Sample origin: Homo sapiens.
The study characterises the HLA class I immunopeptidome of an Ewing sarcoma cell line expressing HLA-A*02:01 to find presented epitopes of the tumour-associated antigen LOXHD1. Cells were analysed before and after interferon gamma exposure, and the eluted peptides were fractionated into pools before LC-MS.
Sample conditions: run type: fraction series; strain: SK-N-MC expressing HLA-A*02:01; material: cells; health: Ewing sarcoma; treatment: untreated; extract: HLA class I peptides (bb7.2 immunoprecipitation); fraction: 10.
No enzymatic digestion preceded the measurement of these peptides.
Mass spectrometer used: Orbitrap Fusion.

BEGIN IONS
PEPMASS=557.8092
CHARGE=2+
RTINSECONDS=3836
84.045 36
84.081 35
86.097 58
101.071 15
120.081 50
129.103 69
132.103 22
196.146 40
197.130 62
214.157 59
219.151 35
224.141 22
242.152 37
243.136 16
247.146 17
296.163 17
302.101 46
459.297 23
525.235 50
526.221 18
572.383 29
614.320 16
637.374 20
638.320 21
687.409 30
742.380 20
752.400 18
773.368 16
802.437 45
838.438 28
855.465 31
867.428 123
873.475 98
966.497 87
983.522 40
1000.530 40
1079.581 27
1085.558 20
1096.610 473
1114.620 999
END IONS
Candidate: QLADDLKAQL
Probability: 99%
Modifications: none | Chemical formula: C48H83N13O17 | Mass error: +0.8 ppm | Intensity explained: 64% | Bond coverage: 7 of 9 | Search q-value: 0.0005 | Taxon: Homo sapiens | Neutral mass: 1113.604 Da | Residues the ladder does not order: Q1-L2, K7-A8
Ions assigned: y1 = 132.103, y4 = 459.297, y5 = 572.383, y6 = 687.409, y7 = 802.437, y8 = 873.475, b2 = 242.152, b8 = 855.465, b9 = 983.522, y2-NH3 = 243.136, b2-H2O = 224.141, b3-NH3 = 296.163, b5-H2O = 525.235, b5-NH3 = 526.221, b6-H2O = 638.320, b8-NH3 = 838.438, b9-NH3 = 966.497, a1 = 101.071, a2 = 214.157, p = 1114.620, int. ADD = 302.101, imm. Q-NH3 = 84.045, imm. K-NH3 = 84.081, imm. L/I = 86.097